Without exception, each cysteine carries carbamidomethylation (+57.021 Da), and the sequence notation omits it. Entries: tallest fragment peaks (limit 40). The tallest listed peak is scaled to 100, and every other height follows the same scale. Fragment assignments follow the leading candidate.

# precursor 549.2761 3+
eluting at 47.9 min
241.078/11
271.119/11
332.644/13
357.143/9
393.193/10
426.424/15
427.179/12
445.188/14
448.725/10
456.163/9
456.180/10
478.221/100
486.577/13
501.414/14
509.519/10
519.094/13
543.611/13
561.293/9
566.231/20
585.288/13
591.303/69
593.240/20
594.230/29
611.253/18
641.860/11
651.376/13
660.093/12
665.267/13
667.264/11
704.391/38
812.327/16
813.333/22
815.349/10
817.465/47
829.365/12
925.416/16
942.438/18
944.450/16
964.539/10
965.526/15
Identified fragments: 478.221 y4; 591.303 y5 +L; 704.391 y6 +L; 817.465 y7 +L; 964.539 y8 +F; 611.253 b5; 829.365 b7 +AF; 942.438 b8 +L; 456.180 b4-H2O; 593.240 b5-H2O; 594.230 b5-NH3; 665.267 b6-NH3; 332.644 b6-H2O++; 812.327 b7-NH3; 925.416 b8-NH3; 543.611 precursor-NH3+++
Putative IDs:
1) QVMDHAFLLLSSER | 0.90
Modified residues: none
Molecular formula: C72H116N20O22S
Mass error: -13.9 ppm
Intensity explained: 59%
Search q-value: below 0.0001
Residues whose order the peaks leave open: Q1-H5, S11-R14

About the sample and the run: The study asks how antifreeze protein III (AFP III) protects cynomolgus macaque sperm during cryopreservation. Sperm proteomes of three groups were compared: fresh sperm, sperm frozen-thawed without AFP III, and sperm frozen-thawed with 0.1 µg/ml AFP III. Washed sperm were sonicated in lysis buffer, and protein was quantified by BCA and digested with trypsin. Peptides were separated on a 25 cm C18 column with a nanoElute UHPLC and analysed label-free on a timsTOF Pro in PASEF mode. Sample conditions: organism: Macaca fascicularis; material: sperm. Digestion of the proteins employed trypsin. Mass spectrometer used: timsTOF Pro.